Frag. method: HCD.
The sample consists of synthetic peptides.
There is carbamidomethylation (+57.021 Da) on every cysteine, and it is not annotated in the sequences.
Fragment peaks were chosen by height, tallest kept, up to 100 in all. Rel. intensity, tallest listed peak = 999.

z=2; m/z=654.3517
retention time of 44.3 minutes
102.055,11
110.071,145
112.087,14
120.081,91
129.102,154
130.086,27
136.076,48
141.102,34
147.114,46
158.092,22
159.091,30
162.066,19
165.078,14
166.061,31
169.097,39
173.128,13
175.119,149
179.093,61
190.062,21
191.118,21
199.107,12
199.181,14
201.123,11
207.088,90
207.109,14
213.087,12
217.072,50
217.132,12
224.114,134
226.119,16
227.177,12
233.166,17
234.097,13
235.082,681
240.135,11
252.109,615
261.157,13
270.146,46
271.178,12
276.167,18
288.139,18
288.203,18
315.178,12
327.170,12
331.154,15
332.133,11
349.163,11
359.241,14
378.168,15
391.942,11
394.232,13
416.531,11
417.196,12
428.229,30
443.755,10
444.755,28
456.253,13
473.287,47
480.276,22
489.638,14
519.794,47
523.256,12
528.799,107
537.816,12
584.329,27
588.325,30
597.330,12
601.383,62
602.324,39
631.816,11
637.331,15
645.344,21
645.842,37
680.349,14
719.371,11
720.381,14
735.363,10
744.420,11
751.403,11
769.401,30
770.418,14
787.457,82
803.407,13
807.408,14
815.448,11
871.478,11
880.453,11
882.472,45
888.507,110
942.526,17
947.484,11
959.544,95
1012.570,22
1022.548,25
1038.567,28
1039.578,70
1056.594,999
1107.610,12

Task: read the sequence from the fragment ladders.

The precursor is at m/z 654.3517, its charge is 2+, and its neutral mass is 1306.689 Da.

y fragments, read from the C-terminus, starting with one water and one proton (19.018):
y1 175.119: +156.101 = R
y2 288.203: +113.084 = L/I
y3 359.241: +71.038 = A
y4 473.287: +114.046 = N
y5 601.383: +128.096 = K
y6 787.457: +186.074 = W
y7 888.507: +101.050 = T
y8 959.544: +71.037 = A
y9 1056.594: +97.050 = P
Delta mass, final y ion to intact peptide (MH+): 251.10 = a gap, perhaps H + N

The b ions, taken from the N-terminus, build up from a proton (1.007):
b2 252.109: +251.102 = a gap, perhaps H + N
b3 349.163: +97.054 = P

Combined: <251.102>PATWKNALR. These steps give only the mass of each gap. L = Leu or Ile.

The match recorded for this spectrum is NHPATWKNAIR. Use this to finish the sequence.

251.102: NH, 251.102 by calculation
Its calculated mass is 1306.689 Da, and the precursor gives 1306.689.

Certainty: secure
Ions assigned:
110.071  imm H
112.087  imm R-NH3
141.102  internal PA-CO
158.092  y1-NH3
159.091  imm W
169.097  internal PA
175.119  y1
224.114  a2
234.097  b2-H2O
235.082  b2-NH3
252.109  b2
270.146  internal PAT
271.178  y2-NH3
288.203  y2
331.154  b3-H2O
332.133  b3-NH3
349.163  b3
359.241  y3
394.232  y6++
444.755  y7++
456.253  y4-NH3
473.287  y4
480.276  y8++
519.794  y9-H2O++
528.799  y9++
588.325  y10-H2O++
597.330  y10++
601.383  y5
645.344  precursor-H2O++
645.842  precursor-NH3++
787.457  y6
871.478  y7-NH3
888.507  y7
942.526  y8-NH3
959.544  y8
1039.578  y9-NH3
1056.594  y9